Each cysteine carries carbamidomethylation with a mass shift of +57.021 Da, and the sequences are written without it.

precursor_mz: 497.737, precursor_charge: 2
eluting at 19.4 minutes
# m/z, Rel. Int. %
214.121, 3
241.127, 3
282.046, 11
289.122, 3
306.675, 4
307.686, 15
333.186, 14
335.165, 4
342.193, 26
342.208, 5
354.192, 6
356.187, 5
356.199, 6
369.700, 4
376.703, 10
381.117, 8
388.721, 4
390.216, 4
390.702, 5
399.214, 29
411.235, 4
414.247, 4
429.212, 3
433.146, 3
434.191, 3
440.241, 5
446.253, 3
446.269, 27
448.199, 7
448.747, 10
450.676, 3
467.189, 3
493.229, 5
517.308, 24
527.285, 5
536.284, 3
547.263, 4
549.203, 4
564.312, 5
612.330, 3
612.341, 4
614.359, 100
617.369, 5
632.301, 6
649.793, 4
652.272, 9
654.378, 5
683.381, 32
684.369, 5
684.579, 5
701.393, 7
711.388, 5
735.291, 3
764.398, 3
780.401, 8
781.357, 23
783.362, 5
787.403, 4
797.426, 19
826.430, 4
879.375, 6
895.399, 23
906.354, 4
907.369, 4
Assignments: 333.19 [y3 +GTR], 446.27 [y4 +L], 517.31 [y5 +A], 614.36 [y6 +P], 307.69 [y6++], 781.36 [y7 +S(+79.97)], 895.40 [y8 +N], 448.20 [y8++], 214.12 [b2 +VN], 381.12 [b3 +S(+79.97)], 549.20 [b5 +PA], 683.38 [y7-H3PO4], 342.19 [y7-H3PO4++], 797.43 [y8-H3PO4], 399.21 [y8-H3PO4++], 564.31 [b6-H3PO4], 448.75 [parent-H3PO4++], 282.05 [NS(+79.97) internal]
Suggested sequence: VNS(+79.97)PALGTR
Match confidence: 99%
Alternative assignments: none
Mods: phosphorylation on S3; Formula: C38H68N13O16P; Monoisotopic mass: 993.4645 Da

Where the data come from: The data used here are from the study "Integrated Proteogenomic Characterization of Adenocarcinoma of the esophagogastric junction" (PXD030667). The sample analysed here came from Homo sapiens. Enzyme used for proteolysis: trypsin. Instrument | autoflex.